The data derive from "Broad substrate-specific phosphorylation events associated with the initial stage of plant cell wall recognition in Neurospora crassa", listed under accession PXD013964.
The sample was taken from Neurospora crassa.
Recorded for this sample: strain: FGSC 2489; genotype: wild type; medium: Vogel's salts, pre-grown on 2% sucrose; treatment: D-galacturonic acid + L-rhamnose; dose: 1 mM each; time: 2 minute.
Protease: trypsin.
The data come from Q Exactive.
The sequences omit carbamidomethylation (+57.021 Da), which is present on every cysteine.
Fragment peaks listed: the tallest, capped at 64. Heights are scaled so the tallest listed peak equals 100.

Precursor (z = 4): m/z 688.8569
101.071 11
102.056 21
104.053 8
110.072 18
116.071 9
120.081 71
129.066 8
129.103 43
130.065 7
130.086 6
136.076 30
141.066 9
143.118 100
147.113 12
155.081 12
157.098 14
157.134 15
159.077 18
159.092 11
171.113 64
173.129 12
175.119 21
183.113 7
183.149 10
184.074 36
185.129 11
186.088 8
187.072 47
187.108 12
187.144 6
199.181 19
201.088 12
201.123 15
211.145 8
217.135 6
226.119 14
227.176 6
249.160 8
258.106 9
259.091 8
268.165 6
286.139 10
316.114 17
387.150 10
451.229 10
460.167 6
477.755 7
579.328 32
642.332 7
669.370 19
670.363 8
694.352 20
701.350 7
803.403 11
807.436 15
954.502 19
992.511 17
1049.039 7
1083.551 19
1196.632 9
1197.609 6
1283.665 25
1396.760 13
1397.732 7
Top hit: AVVGEEALSNE(me)DKLSLEFLDKFER
Conf.: 0.50
Other contenders: AVVGEEALSNED(me)KLSLEFLDKFER (0.25); AVVGEEALSNEDK(me)LSLEFLDKFER (0.05)
Same sequence; the site is what is uncertain.
From protein: V-type proton ATPase subunit B (vma-2, P11593) | Taxon: Neurospora crassa | Observed mass: 2751.398 Da
Peak labels for the leading candidate:
- y1, 175.119
- y3, 451.229
- y3++, 226.119
- y4, 579.328
- y5, 694.352
- y6, 807.436
- y7, 954.502
- y7++, 477.755
- y8, 1083.551
- y9, 1196.632
- y10, 1283.665
- y10++, 642.332
- y11, 1396.760
- y16++, 992.511
- y17++, 1049.039
- b2, 171.113
- a2, 143.118
- internal VG-CO, 129.103
- internal VG, 157.098
- internal AL-CO, 157.134
- internal GE-CO, 159.077
- internal LS-CO, 173.129
- internal LS-H2O, 183.113
- internal AL, 185.129
- internal GE, 187.072
- internal EA, 201.088
- internal LS, 201.123
- internal EE, 259.091
- internal VGE, 286.139
- internal GEE, 316.114
- internal GEEA, 387.150
- internal SNE(me)D, 460.167
- imm(E), 102.056
- imm(F), 120.081